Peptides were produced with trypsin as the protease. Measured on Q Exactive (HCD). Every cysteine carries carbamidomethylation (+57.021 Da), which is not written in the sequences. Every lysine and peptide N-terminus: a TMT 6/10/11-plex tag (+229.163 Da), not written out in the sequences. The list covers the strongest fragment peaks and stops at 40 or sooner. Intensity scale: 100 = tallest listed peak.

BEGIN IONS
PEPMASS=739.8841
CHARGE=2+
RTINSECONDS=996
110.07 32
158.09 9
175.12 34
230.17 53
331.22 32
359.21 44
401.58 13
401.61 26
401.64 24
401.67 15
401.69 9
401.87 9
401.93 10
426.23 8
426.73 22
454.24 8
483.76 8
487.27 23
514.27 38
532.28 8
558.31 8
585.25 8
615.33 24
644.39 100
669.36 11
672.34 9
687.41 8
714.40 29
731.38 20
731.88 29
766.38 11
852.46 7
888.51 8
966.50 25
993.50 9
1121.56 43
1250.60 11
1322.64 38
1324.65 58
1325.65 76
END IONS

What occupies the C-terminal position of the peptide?
R, arginine.

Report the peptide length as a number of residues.
Length: 14 residues.

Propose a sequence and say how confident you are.
EGAAGVHNPAGGGR [99%]

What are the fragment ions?
175.12 -> y1, 514.27 -> y6, 359.21 -> b1, 487.27 -> b3, 558.31 -> b4, 615.33 -> b5, 714.40 -> b6, 426.23 -> b7^2, 158.09 -> y1-NH3, 331.22 -> a1, 110.07 -> Imm-H, 230.17 -> whole tag

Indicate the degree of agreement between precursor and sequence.
Error in ppm: -3.5 (calculated m/z 739.8867).